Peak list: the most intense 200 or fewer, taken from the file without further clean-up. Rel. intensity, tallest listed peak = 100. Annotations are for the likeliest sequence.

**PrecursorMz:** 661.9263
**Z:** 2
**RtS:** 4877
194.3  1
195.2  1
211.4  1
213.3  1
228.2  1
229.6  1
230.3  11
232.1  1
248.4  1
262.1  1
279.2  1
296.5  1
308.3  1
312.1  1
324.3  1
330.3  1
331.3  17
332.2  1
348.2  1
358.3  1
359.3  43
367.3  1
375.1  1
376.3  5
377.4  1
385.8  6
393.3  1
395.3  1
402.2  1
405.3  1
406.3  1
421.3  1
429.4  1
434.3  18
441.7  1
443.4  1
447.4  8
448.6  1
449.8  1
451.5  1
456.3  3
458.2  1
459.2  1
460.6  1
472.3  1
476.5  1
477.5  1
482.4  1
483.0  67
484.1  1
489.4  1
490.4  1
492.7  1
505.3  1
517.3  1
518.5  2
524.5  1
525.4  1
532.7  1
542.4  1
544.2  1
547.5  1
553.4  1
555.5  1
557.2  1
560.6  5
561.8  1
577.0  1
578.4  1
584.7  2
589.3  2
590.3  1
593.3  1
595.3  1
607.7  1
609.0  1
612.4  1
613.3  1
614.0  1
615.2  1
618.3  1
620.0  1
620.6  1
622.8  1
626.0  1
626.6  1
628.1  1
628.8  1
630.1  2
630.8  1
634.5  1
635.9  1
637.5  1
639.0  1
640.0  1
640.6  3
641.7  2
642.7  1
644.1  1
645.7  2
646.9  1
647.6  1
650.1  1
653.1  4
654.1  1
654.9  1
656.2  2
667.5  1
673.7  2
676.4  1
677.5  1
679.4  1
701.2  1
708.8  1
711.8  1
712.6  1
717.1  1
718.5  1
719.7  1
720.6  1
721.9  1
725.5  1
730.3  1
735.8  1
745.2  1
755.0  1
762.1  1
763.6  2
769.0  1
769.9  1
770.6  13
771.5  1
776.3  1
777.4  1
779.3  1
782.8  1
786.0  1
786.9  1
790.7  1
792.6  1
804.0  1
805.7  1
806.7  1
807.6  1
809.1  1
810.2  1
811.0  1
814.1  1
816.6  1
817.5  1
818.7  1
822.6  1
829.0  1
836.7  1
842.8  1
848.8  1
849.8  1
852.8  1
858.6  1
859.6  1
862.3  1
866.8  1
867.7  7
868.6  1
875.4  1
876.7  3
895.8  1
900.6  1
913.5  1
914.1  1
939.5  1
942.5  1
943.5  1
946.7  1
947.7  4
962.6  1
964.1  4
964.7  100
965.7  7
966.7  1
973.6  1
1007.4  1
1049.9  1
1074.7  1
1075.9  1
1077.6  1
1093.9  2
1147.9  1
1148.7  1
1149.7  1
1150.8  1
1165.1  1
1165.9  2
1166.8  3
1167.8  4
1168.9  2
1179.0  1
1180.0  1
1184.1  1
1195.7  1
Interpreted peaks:
| m/z | ion |
|---|---|
| 331.3 | a1 |
| 359.3 | b1 |
| 376.3 | y1 |
| 377.4 | y1 13C |
| 385.8 | y5++ |
| 434.3 | y6++ |
| 447.4 | y2 |
| 448.6 | y2 13C |
| 456.3 | b2 |
| 483.0 | y7++ |
| 560.6 | y3 |
| 561.8 | y3 13C |
| 653.1 | precursor-H2O++ |
| 770.6 | y5 |
| 771.5 | y5 13C |
| 867.7 | y6 |
| 868.6 | y6 13C |
| 876.7 | b6 |
| 964.7 | y7 |
| 965.7 | y7 13C |
Leading candidate: (tmt)-EPPPLLAK(tmt) [firm]
Calculated mass: 1321.8375 Da | Explained intensity: 71% | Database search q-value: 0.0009 | Protein match: Palladin (Palld, Q9ET54) | Protein positions: 652-659 | Taxon: Mus musculus | Residues the ladder does not order: P4-L5

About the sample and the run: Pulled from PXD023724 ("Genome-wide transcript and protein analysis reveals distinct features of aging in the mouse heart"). Source organism: Mus musculus. The sample: strain: Diversity Outbred; material: heart; mixed in run: 10 mice of ages 6, 12 and 18 months, both sexes. The proteins were cleaved with trypsin. Spectra were acquired by CID fragmentation; the instrument was Orbitrap Fusion. MS2 resolution: low (0.5 m/z tolerance).